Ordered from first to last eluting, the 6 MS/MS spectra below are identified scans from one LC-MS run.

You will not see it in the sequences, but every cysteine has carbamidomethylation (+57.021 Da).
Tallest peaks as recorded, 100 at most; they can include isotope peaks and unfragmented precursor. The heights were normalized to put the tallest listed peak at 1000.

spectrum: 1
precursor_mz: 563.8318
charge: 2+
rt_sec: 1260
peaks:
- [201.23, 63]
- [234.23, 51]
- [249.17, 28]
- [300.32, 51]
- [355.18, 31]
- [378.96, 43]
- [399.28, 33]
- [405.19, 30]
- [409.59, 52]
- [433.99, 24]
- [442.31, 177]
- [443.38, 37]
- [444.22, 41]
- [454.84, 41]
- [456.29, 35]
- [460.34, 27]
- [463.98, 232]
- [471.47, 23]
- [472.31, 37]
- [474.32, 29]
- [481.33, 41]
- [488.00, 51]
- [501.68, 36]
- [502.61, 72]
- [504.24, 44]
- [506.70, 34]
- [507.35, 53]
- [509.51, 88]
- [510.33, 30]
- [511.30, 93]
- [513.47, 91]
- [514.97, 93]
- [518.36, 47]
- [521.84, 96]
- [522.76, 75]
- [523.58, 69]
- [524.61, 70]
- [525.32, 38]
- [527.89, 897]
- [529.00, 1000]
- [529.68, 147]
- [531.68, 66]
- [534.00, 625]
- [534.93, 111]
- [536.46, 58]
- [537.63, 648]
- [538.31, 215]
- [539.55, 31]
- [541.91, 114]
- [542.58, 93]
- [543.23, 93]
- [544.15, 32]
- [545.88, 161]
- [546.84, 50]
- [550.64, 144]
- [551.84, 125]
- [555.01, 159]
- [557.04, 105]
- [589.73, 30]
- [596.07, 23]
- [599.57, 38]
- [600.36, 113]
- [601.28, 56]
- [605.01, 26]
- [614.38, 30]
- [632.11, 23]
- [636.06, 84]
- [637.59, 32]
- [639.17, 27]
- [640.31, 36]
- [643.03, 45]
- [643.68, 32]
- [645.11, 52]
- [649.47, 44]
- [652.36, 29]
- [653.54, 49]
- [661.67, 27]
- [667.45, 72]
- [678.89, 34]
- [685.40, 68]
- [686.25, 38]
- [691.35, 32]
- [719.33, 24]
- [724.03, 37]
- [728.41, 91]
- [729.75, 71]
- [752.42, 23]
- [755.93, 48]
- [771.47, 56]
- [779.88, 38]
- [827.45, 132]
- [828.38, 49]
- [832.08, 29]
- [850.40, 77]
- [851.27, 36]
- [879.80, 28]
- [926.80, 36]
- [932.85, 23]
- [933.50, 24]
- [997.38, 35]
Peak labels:
mz,ion
463.98,y9++
442.31,y4
555.01,precursor-H2O++
827.45,y8
600.36,y6
728.41,y7
513.47,y5 or y10++
667.45,b7-H2O
685.40,b7
201.23,b2
601.28,y6 isotope
828.38,y8 isotope
686.25,b7 isotope
443.38,y4 isotope
399.28,b4
614.38,b6
Best match: TVVVQSAPAVR
Assignment confidence: good, 90%
Other candidates: none
Monoisotopic mass: 1125.6506 Da

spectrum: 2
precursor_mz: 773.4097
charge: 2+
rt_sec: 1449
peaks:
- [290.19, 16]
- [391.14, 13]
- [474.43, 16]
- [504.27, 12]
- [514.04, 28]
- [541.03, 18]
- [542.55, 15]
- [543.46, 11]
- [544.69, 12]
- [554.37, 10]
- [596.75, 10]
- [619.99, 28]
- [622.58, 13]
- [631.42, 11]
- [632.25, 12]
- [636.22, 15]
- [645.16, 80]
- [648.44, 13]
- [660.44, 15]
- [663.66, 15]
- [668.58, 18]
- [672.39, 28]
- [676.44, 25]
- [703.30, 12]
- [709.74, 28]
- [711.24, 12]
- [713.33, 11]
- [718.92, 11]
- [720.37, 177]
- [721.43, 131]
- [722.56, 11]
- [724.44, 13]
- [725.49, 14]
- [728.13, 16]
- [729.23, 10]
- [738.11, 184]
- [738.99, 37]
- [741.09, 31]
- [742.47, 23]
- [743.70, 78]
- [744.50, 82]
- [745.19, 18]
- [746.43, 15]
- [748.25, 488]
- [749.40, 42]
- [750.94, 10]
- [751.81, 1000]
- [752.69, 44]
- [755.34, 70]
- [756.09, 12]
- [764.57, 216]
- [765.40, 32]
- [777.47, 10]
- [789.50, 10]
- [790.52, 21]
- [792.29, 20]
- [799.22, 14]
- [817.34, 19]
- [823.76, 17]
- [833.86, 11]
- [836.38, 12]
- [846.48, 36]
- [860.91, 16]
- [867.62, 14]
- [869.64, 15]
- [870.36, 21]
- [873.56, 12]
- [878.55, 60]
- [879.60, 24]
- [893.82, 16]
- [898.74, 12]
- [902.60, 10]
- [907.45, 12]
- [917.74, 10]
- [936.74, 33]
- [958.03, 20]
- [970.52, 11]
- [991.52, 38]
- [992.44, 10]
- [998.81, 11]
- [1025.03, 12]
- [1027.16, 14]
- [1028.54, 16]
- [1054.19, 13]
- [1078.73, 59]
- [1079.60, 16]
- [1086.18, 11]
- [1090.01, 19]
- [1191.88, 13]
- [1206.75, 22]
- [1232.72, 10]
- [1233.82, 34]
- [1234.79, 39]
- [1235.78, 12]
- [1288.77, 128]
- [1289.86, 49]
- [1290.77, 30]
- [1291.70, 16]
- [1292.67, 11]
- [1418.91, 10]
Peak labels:
mz,ion
764.57,precursor-H2O++
1288.77,y12
645.16,y12++
878.55,y8
1078.73,y10
1289.86,y12 isotope
991.52,y9
709.74,y13++
676.44,y6
879.60,y8 isotope
1079.60,y10 isotope
992.44,y9 isotope
Best match: KEPLSITTGLSEDR
Assignment confidence: firm, 99%
Other candidates: none
Monoisotopic mass: 1544.8046 Da

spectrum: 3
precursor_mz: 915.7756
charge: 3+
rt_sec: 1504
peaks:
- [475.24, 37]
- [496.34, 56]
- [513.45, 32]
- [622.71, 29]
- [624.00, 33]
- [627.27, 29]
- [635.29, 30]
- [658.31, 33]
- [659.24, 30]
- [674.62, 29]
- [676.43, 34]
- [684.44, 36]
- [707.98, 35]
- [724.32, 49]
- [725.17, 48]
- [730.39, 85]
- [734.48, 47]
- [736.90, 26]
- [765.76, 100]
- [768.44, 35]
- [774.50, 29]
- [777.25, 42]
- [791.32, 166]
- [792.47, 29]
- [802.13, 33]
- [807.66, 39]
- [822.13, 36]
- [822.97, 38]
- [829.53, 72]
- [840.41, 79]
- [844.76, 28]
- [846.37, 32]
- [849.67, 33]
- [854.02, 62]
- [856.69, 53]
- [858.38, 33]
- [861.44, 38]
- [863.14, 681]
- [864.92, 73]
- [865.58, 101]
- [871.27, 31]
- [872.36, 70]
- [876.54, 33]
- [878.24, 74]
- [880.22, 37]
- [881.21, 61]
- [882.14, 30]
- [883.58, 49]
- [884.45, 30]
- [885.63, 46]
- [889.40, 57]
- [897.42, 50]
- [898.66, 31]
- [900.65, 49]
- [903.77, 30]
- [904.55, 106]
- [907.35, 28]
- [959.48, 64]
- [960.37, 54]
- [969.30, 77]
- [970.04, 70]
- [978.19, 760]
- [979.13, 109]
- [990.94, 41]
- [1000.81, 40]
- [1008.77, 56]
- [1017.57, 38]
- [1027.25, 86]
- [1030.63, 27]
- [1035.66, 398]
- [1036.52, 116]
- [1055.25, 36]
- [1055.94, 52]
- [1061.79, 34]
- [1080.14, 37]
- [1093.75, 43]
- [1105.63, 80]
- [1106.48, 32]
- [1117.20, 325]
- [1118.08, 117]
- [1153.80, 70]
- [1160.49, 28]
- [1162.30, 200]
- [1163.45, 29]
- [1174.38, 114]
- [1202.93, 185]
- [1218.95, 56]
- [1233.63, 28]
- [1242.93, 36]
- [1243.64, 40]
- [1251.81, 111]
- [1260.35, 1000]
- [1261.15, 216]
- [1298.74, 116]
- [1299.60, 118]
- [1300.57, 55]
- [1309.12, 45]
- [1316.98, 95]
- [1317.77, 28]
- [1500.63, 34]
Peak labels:
mz,ion
1260.35,y24++
978.19,y19++
1035.66,y20++
1117.20,y21++
1202.93,y23++
791.32,b7
1174.38,y22++
765.76,y15++
1316.98,y25++
730.39,y7
1243.64,y12
1017.57,b9
676.43,b6
792.47,b7 isotope
Best match: ILDGNYDPEAQGNDKNTGIGINNANK
Assignment confidence: firm, 99%
Other candidates: none
Monoisotopic mass: 2744.3002 Da

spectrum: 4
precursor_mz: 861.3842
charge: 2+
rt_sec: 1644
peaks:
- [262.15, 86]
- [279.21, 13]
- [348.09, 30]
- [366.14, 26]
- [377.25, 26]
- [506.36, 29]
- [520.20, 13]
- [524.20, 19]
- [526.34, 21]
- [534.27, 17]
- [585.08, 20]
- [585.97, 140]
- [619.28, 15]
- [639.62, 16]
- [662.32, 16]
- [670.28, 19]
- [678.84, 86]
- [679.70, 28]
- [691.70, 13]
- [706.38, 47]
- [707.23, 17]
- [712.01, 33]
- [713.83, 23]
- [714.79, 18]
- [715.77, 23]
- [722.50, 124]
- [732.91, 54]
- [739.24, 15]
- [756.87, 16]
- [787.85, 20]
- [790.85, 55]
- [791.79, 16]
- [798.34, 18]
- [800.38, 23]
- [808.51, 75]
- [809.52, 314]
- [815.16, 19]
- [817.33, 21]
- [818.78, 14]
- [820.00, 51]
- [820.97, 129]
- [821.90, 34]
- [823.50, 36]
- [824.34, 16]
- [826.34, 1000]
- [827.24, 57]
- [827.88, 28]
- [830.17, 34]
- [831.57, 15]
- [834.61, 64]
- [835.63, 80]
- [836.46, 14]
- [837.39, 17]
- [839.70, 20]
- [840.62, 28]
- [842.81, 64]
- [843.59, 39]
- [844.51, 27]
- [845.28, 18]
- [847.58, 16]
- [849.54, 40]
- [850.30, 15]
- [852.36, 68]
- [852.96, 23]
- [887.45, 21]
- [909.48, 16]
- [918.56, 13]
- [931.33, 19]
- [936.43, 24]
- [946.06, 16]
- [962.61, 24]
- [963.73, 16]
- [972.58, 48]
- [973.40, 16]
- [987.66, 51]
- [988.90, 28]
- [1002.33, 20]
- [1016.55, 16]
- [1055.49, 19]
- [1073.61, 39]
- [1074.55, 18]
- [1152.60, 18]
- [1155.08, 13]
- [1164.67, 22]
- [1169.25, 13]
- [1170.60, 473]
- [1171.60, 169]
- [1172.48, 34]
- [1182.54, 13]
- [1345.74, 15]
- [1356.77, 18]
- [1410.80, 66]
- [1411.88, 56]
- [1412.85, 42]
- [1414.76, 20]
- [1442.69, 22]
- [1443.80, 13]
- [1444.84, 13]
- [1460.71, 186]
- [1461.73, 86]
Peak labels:
mz,ion
1170.60,y10
1460.71,b12
1171.60,y10 isotope
585.97,y10++
722.50,a6 or y12++
262.15,y2
678.84,y11++
1461.73,b12 isotope
835.63,y7
972.58,y8
706.38,y6
1073.61,y9
348.09,b3-H2O
506.36,y4
366.14,b3
377.25,y3
1442.69,b12-H2O
887.45,b7
817.33,y7-H2O
1074.55,y9 isotope
707.23,y6 isotope
973.40,y8 isotope
836.46,y7 isotope
1443.80,b12-H2O isotope
Best match: FMSWPTHESLEDSR
Assignment confidence: firm, 99%
Other candidates: none
Monoisotopic mass: 1720.7515 Da

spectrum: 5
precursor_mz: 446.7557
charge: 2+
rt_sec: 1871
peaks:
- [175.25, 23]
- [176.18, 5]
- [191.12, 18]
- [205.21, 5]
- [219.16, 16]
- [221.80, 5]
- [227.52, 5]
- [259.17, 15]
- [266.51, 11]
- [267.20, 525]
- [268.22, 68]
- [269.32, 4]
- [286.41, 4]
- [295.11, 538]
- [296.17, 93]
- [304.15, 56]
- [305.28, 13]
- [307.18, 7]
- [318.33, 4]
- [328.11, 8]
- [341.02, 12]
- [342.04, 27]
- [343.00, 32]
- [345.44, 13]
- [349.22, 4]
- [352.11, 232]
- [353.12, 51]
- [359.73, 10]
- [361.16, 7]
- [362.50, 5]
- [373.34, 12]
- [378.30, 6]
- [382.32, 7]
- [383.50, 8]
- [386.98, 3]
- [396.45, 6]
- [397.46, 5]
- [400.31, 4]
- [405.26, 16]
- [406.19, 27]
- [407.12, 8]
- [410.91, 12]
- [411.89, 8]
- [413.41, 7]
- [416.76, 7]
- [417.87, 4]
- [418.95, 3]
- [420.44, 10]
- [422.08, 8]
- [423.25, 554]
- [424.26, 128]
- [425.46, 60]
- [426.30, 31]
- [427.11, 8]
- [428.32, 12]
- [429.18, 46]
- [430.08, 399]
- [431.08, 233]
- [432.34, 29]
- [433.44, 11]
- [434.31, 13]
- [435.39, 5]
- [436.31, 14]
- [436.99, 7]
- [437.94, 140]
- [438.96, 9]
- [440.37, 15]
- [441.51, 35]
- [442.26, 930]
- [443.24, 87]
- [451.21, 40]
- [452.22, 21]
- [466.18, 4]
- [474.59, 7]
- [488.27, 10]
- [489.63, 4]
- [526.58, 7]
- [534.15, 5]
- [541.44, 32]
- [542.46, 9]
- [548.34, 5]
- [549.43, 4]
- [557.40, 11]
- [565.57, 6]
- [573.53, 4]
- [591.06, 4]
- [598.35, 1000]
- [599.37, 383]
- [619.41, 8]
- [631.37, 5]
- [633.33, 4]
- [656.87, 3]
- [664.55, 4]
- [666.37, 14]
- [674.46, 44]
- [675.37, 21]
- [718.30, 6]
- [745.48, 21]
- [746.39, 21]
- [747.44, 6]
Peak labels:
mz,ion
598.35,y6
442.26,y4
295.11,b2
267.20,a2
599.37,y6 isotope
352.11,b3
437.94,precursor-H2O++
443.24,y4 isotope
353.12,b3 isotope
451.21,b4
541.44,y5
745.48,y7
542.46,y5 isotope
Best match: FFGVPGLR
Assignment confidence: firm, 99%
Other candidates: none
Monoisotopic mass: 891.4967 Da

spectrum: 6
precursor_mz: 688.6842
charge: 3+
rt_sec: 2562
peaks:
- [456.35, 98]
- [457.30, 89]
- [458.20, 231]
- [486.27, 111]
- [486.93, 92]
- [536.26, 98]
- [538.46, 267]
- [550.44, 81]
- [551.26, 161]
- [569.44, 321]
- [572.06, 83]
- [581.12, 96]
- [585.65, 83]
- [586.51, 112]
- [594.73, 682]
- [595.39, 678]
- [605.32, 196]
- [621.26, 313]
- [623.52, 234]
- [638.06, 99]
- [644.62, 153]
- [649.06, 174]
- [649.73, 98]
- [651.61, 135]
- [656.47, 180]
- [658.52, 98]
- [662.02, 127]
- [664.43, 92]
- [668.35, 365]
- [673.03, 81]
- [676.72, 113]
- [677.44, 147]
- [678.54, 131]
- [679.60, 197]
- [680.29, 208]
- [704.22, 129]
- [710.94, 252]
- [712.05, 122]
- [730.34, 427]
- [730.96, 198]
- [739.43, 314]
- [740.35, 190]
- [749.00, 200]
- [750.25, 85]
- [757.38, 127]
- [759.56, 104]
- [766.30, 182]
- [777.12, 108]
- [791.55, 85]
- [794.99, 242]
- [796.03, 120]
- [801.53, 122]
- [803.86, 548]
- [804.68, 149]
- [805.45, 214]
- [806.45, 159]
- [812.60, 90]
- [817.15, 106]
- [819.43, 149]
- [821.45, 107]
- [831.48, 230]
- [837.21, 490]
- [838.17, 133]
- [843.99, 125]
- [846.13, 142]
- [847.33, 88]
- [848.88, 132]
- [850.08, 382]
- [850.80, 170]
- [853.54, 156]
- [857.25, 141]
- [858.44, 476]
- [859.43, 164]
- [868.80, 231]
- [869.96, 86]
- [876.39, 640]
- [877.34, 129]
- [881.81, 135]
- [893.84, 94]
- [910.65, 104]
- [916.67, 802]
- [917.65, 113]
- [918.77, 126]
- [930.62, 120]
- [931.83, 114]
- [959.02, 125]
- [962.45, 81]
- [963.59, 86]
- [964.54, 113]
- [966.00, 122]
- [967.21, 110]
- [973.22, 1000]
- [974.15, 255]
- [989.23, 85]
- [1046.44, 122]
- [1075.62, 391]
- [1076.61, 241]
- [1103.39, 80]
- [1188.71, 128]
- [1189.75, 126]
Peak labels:
mz,ion
973.22,b17++
916.67,b16++
594.73,b10++
876.39,y8
730.34,b13++
1075.62,b9
569.44,b5
538.46,b9++
794.99,b14++
1076.61,b9 isotope
623.52,b11++
605.32,y5
819.43,y7
877.34,y8 isotope
1188.71,b10
456.35,b4
962.45,b8
Best match: IIQTLDYDLIGDVENELT
Assignment confidence: good, 90%
Other candidates: none
Monoisotopic mass: 2063.0310 Da

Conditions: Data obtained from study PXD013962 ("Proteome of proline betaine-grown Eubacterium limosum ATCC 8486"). Sample species: Eubacterium limosum. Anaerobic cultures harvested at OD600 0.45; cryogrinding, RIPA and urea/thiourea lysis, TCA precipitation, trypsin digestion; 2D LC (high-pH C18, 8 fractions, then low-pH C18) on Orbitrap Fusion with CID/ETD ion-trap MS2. Peptides were generated by digestion with trypsin. Acquired on Orbitrap Fusion. The fragment scans are low resolution (about ±0.5 m/z).